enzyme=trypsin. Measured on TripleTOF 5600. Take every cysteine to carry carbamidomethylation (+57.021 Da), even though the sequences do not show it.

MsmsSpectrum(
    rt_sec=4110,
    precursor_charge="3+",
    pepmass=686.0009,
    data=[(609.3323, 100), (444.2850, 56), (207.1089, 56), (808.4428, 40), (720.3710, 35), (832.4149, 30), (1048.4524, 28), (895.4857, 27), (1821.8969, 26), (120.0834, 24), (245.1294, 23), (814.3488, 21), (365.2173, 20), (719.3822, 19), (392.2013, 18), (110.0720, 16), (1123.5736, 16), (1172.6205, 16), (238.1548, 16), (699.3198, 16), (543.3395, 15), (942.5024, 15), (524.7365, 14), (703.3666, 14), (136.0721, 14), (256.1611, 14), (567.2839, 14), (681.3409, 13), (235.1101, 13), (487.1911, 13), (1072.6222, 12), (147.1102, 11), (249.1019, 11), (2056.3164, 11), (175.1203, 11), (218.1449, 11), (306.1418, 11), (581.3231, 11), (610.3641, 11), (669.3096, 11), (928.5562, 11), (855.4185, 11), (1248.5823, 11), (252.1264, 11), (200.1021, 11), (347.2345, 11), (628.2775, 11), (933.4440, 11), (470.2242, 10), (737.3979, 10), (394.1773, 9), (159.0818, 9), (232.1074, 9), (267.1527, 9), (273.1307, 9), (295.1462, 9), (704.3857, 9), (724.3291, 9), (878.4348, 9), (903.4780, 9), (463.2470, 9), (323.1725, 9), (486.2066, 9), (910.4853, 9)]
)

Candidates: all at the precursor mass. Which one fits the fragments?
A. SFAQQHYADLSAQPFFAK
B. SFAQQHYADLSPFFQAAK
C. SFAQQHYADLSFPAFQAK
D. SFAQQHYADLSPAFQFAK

Option A, SFAQQHYADLSAQPFFAK.

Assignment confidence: confident
Marked peaks:
  147.11 y1
  365.22 y3
  609.33 y5
  737.40 y6
  808.44 y7
  1123.57 y10
  1821.90 y16
  235.11 b2
  306.14 b3
  699.32 b6
  1048.45 b9
  524.74 b9^2
  1248.58 b11
  724.33 b13^2
  720.37 y6-NH3
  878.43 y8-NH3
  207.11 a2
  200.10 internal AQ
  245.13 internal PF
  295.15 internal FF
  487.19 internal HYAD
  110.07 immonium H
  120.08 immonium F